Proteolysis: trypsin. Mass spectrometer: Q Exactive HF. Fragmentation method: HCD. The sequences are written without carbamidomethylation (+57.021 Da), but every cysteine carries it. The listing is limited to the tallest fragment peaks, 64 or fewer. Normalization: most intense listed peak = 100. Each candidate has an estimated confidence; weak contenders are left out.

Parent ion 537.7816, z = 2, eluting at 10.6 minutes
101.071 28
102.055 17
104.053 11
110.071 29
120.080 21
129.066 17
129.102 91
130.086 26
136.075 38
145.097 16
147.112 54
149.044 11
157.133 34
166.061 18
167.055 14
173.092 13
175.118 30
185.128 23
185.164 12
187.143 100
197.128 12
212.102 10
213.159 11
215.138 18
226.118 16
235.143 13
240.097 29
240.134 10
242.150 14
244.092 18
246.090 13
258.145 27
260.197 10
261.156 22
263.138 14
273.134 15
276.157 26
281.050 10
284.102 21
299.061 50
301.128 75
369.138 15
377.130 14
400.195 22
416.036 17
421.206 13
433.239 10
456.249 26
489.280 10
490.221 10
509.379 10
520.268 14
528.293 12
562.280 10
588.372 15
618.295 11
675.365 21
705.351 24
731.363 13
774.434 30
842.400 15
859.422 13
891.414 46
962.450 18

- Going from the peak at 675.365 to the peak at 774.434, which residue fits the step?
  The match is valine (V): gap 99.069, residue mass 99.068.

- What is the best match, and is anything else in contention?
  YHVLETANK
Posterior probability: 99%

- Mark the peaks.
  147.112	y1
261.156	y2
433.239	y4
562.280	y5
675.365	y6
774.434	y7
456.249	y8²⁺
301.128	b2
400.195	b3
129.102	y1-H2O
130.086	y1-NH3
273.134	a2
102.055	E immonium
110.071	H immonium
136.075	Y immonium

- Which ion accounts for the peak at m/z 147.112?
  At m/z 147.112: y1, corresponding to the last residue (K), charge 1+.

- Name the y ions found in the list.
  y1, y2, y4, y5, y6, y7 and y8.